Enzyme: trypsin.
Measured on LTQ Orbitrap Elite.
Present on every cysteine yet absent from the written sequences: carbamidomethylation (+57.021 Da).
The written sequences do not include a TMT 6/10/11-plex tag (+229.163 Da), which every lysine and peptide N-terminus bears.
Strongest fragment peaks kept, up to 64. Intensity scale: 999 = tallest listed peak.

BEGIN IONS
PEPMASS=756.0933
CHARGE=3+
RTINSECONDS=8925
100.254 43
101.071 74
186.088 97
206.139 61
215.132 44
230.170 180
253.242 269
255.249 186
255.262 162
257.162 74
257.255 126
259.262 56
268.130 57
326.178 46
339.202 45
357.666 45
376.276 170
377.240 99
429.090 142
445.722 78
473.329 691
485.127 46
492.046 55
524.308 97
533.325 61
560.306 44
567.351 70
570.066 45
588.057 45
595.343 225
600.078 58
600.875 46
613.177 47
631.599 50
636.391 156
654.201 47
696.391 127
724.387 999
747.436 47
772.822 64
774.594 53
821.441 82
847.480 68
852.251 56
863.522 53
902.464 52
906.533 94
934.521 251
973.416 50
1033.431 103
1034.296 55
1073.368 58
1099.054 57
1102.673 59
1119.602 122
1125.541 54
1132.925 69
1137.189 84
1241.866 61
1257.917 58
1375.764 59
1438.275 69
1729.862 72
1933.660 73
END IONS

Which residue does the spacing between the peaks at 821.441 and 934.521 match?
The residue matching the gap of 113.080 is leucine or isoleucine (L/I), residue mass 113.084.

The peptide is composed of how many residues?
Its length is 17 residues.

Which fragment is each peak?
- 376.276: y1 +K
- 473.329: y2 +P
- 636.391: y3 +Y
- 863.522: y5 +VQ
- 377.240: b1 +F
- 524.308: b2 +F
- 595.343: b3 +A
- 724.387: b4 +E
- 821.441: b5 +P
- 934.521: b6 +I
- 1119.602: b8 +QG
- 567.351: a3
- 696.391: a4
- 906.533: a6
- 186.088: internal QG
- 339.202: internal PIQ
- 101.071: immonium Q
- 230.170: intact tag

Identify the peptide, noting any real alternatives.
{"FFAEPIQGVGGAVQYPK": "99%"}

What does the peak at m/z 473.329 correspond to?
The identity of the m/z 473.329 peak is y2: the last 2 residues (PK), charge 1+.

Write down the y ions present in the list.
y1, y2, y3 and y5.

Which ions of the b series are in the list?
b1, b2, b3, b4, b5, b6 and b8.